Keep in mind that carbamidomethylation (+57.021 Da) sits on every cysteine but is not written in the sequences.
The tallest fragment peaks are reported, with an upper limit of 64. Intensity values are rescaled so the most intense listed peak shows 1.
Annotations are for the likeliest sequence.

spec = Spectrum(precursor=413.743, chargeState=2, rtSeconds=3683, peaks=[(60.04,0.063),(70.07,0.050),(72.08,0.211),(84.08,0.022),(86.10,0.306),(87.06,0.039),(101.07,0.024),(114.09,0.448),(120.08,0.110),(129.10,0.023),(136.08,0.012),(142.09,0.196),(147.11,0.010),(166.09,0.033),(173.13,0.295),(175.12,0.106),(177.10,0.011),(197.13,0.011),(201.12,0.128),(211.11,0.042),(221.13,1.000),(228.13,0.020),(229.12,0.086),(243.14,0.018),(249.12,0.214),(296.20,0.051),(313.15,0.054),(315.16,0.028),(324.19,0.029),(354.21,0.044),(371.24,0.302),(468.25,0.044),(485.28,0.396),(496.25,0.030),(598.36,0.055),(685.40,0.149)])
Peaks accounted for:
- 175.12: y(1) +R
- 371.24: y(3) +PV
- 485.28: y(4) +N
- 243.14: y(4)^2
- 598.36: y(5) +L
- 685.40: y(6) +S
- 142.09: b(1) +[Acetyl]-V
- 229.12: b(2) +S
- 354.21: y(3)-NH3
- 468.25: y(4)-NH3
- 211.11: b(2)-H2O
- 324.19: b(3)-H2O
- 114.09: a(1)
- 201.12: a(2)
- 197.13: internal PV
- 228.13: internal LN
- 315.16: internal SLN
- 60.04: immonium S
- 70.07: immonium P
- 72.08: immonium V
- 86.10: immonium L/I
- 87.06: immonium N
Proposed peptides:
* [Acetyl]-VSLNPVR (very high)
Modifications: acetylation on the N-terminus
Theoretical neutral mass: 825.4709 Da
Explained intensity: 59%
Cleavages seen: 5 of 6
Source protein: T-complex protein 1 subunit beta (A0A7M7LNN9)
Taxon: Nasonia vitripennis
Stretches of unproven order: P5-V6

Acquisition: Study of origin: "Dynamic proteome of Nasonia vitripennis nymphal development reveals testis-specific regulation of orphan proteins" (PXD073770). The sample was sourced from Nasonia vitripennis. The enzyme used for digestion was trypsin. The peptides were measured on Q Exactive HF.